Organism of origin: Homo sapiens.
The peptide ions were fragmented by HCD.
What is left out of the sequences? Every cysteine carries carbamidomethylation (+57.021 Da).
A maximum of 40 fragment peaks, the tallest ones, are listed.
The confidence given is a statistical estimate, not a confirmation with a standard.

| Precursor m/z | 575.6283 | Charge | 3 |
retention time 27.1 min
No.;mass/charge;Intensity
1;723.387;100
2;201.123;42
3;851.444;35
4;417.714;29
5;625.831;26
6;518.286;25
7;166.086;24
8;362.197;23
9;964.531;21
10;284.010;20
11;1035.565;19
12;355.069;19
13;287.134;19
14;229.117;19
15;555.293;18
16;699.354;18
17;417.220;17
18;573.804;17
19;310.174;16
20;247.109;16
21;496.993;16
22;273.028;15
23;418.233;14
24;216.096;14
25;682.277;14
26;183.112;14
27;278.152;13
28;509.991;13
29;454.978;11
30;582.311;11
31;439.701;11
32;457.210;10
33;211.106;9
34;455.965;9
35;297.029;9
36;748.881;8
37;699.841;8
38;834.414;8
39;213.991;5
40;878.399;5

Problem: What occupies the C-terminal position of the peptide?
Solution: That is arginine (R).

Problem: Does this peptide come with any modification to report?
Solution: Yes. To be listed: oxidation on M4.

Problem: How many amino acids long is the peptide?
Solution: Number of residues: 16.

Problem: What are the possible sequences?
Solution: EVVM[Oxidation]SQAIQPAHATAR [0.99]

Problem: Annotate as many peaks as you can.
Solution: 723.387 y7, 201.123 a2, 851.444 y8, 417.714 y8-NH3++, 625.831 y12++, 518.286 y10++, 362.197 y7++, 964.531 y9, 1035.565 y10, 287.134 internal SQA, 229.117 b2, 555.293 y5, 699.354 y13++, 417.220 y8-H2O++, 573.804 y11-NH3++, 310.174 b3-H2O, 247.109 internal VM[Oxidation], 216.096 internal SQ, 278.152 y5++, 582.311 y11++, 457.210 b4-H2O, 211.106 b2-H2O, 748.881 y14++, 834.414 y8-NH3

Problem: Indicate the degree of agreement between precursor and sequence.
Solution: Calculated m/z: 575.6298; error: -2.6 ppm.

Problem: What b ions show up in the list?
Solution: b2.

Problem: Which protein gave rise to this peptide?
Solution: Acetyl-coenzyme A thioesterase (ACOT12, Q8WYK0), residues 8 to 23.